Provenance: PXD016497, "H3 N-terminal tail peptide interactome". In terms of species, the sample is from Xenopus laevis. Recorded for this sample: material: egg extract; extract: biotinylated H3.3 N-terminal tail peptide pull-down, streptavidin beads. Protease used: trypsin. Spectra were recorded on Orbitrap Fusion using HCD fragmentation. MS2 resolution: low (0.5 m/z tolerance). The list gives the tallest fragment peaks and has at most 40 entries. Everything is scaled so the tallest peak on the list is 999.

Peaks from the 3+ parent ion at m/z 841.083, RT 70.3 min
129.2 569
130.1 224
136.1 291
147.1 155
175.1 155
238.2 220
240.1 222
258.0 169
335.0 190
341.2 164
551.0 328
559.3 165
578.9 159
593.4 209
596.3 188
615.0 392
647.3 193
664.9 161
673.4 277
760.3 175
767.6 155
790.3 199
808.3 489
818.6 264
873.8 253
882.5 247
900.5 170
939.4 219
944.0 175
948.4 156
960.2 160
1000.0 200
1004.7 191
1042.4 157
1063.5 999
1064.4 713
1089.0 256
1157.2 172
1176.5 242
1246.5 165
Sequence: KEPTGNYNLTQVLPSAPDMGNFK 0.99
Formula: C111H173N29O36S
Calculated monoisotopic mass: 2520.2319 Da
Cleavages seen: 7 of 22
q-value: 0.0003
Assignments:
imm Y: 136.1
y(1): 147.1
b(2)-18: 240.1
b(2): 258.0
b(10)-18^2: 551.0
y(5): 596.3
b(11)-18^2: 615.0
b(12)^2: 673.4
b(7) or y(7)-18: 790.3
y(7): 808.3
y(9)-18 or y(17)^2: 948.4
y(10): 1063.5
y(10) 13C: 1064.4
y(11): 1176.5
b(11): 1246.5